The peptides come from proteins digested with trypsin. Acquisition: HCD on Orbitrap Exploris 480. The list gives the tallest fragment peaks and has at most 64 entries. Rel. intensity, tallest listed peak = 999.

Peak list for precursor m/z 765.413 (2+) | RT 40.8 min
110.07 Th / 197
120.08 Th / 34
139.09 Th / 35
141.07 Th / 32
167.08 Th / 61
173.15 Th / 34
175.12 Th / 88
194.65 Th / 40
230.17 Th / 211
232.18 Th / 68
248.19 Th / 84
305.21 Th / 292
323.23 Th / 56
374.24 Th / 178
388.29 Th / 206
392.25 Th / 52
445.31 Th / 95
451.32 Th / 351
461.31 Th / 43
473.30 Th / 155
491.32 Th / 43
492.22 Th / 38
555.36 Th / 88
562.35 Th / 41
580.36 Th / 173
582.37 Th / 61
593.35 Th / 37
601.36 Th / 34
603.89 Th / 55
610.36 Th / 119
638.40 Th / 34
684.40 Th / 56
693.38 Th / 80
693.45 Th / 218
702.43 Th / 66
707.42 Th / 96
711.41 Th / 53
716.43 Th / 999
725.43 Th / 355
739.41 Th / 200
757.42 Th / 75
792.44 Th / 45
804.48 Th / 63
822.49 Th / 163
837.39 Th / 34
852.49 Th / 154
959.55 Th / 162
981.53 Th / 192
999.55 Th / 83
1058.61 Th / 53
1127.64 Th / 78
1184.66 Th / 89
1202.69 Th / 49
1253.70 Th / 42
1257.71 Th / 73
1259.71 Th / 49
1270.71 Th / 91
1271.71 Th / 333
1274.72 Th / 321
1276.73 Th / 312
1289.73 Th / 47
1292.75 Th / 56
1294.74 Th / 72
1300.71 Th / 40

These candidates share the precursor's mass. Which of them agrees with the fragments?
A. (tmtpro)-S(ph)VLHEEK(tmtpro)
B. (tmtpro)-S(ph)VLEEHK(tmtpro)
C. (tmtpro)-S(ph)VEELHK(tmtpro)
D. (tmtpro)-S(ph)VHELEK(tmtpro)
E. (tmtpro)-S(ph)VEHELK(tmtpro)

Pick D, (tmtpro)-S(ph)VHELEK(tmtpro).

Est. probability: 99%
Marked peaks: 110.07 -> immonium H; 305.21 -> whole tag; 451.32 -> y(1)+; 473.30 -> b(2)-H3PO4+; 562.35 -> y(2)-H2O+; 580.36 -> y(2)+; 610.36 -> b(3)-H3PO4+; 693.45 -> y(3)+; 716.43 -> prec-H3PO4++; 739.41 -> b(4)-H3PO4+; 804.48 -> y(4)-H2O+; 822.49 -> y(4)+; 837.39 -> b(4)+; 852.49 -> b(5)-H3PO4+; 959.55 -> y(5)+; 981.53 -> b(6)-H3PO4+; 1058.61 -> y(6)+